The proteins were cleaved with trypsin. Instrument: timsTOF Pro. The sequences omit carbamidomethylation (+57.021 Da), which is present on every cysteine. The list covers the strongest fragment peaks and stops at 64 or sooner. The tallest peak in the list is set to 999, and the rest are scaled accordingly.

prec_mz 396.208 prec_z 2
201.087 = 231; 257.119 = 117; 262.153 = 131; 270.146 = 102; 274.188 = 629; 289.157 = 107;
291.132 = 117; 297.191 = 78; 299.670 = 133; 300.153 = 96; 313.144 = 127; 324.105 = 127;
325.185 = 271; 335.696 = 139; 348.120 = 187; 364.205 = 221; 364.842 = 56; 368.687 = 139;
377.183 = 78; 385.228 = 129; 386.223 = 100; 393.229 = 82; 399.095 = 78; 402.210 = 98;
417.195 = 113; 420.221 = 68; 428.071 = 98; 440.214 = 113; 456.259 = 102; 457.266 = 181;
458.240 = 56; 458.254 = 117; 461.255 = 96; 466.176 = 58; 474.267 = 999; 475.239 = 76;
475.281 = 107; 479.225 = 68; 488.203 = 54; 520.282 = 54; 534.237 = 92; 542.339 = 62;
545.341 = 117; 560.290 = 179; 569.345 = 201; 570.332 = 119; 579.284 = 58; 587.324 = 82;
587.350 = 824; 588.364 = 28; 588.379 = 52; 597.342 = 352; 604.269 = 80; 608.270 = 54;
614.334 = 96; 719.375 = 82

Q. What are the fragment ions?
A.
274.188: y2
325.185: b4-CH4SO
456.259: y4-H2O
474.267: y4
569.345: y5-H2O
570.332: y5-NH3
587.350: y5

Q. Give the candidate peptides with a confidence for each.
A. GM(+15.99)IAEVR - 90%

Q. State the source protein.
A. Sec translocon accessory complex subunit YajC (CCNA_02071, A0A0H3CB17), residues 84 to 90.